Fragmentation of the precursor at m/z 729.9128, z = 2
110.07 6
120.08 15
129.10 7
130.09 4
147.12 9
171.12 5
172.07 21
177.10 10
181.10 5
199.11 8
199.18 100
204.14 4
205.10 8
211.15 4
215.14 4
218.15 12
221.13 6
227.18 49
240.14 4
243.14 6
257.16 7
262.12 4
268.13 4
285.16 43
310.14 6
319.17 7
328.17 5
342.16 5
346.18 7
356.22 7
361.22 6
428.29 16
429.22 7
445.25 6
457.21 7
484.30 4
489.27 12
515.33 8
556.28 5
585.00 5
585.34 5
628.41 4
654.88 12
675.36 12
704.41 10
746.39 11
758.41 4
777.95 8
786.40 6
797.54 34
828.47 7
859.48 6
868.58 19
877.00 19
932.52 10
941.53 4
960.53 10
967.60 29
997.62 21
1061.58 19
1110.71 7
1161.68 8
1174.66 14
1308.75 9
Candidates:
- NGLLTTLAWGIDGK - very strong
Elemental formula: C66H107N17O20 | Error: +15.9 ppm | Share of listed intensity explained: 25% | Protein's organism: Brochothrix thermosphacta | Residues the ladder does not order: N1-G2, G10-I11
Marked peaks:
ion	m/z
b3	285.16
b2	172.07
y10	1061.58
y11	1174.66
y5	489.27
y6	675.36
y7	746.39
y9	960.53
y1	147.12
y1-H2O	129.10
y3	319.17
a3	257.16
y8	859.48
y2	204.14
y1-NH3	130.09
b3-NH3	268.13
Likely co-fragmented peptide: GFGSLEAPLLISVR/2 at m/z 729.93, with b2 205.10, b3 262.12, y3 361.22, y7 797.54, y8 868.58, y9 997.62, y10 1110.71

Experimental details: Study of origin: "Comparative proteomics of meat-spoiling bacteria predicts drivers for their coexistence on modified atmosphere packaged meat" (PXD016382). Sample conditions: material: bacterial cells; medium: meat simulation medium; time: exponential growth phase. Protein cleavage by trypsin. Recorded with HCD fragmentation (instrument: Q Exactive HF-X).